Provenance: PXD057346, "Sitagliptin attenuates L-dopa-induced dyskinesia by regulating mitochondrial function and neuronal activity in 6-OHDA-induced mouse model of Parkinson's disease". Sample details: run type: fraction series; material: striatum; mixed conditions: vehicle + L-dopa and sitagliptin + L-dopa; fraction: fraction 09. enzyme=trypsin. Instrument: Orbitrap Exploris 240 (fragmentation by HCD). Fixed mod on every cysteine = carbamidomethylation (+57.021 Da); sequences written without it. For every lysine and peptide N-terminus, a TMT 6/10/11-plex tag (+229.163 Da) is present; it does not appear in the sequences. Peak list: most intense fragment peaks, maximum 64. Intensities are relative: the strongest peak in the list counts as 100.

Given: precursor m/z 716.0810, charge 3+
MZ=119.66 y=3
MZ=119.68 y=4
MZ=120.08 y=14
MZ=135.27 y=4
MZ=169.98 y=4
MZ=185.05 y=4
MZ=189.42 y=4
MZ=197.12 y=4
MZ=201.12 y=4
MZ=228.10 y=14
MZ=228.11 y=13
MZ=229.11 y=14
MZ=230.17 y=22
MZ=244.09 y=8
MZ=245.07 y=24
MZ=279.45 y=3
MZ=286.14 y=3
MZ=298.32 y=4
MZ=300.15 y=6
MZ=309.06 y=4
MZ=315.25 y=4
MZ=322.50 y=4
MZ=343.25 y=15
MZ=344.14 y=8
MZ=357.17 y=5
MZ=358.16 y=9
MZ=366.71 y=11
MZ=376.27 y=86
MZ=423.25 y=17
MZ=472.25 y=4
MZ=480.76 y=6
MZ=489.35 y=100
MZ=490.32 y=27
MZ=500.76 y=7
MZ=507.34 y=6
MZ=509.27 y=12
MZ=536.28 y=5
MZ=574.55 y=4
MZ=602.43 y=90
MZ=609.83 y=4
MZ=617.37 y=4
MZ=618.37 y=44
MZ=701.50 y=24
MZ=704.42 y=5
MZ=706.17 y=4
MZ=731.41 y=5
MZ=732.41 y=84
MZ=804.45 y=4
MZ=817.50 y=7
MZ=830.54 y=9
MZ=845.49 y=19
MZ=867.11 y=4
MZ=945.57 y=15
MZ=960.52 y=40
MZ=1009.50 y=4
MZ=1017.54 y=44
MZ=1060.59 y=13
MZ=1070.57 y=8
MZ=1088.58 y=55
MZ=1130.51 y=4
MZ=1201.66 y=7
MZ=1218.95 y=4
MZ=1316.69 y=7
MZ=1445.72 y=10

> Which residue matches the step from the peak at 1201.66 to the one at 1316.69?
Gap: 115.03 | Match: aspartate (D) | Residue mass: 115.03

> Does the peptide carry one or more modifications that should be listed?
Yes. The peptide carries the following: deamidation on N6.

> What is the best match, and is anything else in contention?
IFQNLN(+0.98)GALDEVILK
Assignment confidence: very high

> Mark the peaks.
489.35 = y2; 602.43 = y3; 376.27 = y1; 732.41 = b4; 1088.58 = b8; 1017.54 = b7; 618.37 = b3; 960.52 = b6; 490.32 = b2; 245.07 = DE internal; 701.50 = y4; 230.17 = intact tag; 845.49 = b5; 343.25 = b1; 945.57 = y6; 229.11 = LN(+0.98) internal; 120.08 = Imm-F; 1060.59 = a8; 1445.72 = b11; 358.16 = LDE internal; 830.54 = y5; 1070.57 = b8-H2O; 344.14 = DEV internal; 244.09 = N(+0.98)GA internal; 1316.69 = b10; 1201.66 = b9; 817.50 = a5; 300.15 = ALD internal; 704.42 = a4; 357.17 = LN(+0.98)GA internal; 315.25 = a1; 201.12 = LN(+0.98)-CO internal; 286.14 = LN(+0.98)G internal

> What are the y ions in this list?
y1, y2, y3, y4, y5 and y6.